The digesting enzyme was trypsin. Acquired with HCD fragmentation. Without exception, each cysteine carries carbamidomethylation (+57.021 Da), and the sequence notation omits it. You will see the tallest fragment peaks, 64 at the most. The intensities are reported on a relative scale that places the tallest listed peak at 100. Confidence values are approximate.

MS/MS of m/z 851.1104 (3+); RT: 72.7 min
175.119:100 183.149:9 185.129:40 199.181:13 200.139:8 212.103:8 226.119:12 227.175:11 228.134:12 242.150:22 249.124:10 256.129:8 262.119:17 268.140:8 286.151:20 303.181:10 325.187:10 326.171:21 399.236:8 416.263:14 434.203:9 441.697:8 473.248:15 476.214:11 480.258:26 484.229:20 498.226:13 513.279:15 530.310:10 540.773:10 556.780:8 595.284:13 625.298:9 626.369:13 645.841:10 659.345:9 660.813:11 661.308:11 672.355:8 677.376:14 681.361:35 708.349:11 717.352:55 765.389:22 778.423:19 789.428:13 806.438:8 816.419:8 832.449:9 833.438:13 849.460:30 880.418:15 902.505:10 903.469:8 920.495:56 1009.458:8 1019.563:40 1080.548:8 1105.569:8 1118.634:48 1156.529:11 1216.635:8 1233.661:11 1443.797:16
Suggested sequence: none found
Precursor neutral mass: 2550.309 Da